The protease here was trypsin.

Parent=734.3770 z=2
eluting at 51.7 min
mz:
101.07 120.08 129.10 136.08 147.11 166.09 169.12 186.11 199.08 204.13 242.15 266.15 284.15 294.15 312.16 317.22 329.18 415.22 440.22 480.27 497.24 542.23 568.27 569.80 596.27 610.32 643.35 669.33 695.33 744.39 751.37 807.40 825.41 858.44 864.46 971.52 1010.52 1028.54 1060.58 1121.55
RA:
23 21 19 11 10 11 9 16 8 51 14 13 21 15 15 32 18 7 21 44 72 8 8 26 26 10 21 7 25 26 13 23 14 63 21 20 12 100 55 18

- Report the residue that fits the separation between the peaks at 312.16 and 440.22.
  Here the gap is 128.06, a match for glutamine (Q) with its residue mass of 128.06.

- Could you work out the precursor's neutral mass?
  Mass (neutral) 1466.739 Da, computed as (m/z − 1.00728) × 2.

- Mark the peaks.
  101.07 (imm. Q); 136.08 (imm. Y); 147.11 (y1); 204.13 (y2); 242.15 (internal-IQ); 294.15 (b3-H2O); 312.16 (b3); 317.22 (y3); 329.18 (internal-SIQ); 440.22 (b4); 497.24 (b5); 542.23 (internal-NTYY); 569.80 (y10-H2O++); 610.32 (b6); 643.35 (y5); 744.39 (y6); 807.40 (b8-H2O); 825.41 (b8); 858.44 (y7); 971.52 (y8); 1028.54 (y9)

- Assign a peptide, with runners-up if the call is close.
  [Gln->pyro-Glu]-QSIQGLNTYYLGK (confidence 99%)

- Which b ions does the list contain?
  b3, b4, b5, b6 and b8.

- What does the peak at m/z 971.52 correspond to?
  Peak at m/z 971.52, assigned y8: the last 8 residues (LNTYYLGK), charge 1+.